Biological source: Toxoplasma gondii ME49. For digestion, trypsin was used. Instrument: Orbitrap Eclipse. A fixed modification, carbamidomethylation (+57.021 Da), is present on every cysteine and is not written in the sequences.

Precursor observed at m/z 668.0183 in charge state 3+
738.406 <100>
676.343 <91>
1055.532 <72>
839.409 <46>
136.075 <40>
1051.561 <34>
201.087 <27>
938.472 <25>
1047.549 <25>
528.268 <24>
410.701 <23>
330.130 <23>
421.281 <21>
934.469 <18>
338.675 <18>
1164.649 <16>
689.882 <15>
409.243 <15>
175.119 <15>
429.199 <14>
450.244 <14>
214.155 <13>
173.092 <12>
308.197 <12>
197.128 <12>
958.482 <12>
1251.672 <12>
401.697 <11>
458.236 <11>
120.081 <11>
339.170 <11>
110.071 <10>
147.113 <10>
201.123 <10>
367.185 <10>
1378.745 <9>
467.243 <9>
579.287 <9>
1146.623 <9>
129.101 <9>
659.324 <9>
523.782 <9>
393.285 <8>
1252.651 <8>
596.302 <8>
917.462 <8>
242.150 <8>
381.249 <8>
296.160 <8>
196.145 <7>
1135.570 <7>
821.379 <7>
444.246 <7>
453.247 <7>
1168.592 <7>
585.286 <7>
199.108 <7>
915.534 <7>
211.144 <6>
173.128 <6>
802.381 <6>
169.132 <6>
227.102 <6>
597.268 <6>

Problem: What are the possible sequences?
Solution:
* QLASVDHSILVYPEFQR - 0.99

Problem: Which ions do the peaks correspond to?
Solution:
imm. H: 110.071
imm. F: 120.081
imm. Y: 136.075
int SI-CO: 173.128
y1: 175.119
int PE-CO: 199.108
int SI: 201.123
a2: 214.155
int PE: 227.102
b2: 242.150
b3-NH3: 296.160
y5++: 338.675
b7-H2O++: 367.185
b8-H2O++: 410.701
y3: 450.244
b9-H2O++: 467.243
b10-H2O++: 523.782
y4: 579.287
b6-H2O: 596.302
y5-NH3: 659.324
y5: 676.343
b8-NH3: 821.379
y6: 839.409
b9-NH3: 934.469
y7: 938.472
b10-NH3: 1047.549
y8: 1051.561
b11-NH3: 1146.623
y9: 1164.649
y10: 1251.672
Further peaks fit a co-eluting peptide: AEEVVPPLLPPGKWEGER (3+, m/z 668.36): b2 201.087, b3 330.130, b4 429.199, b5 528.268, y9 1055.532, y12 1378.745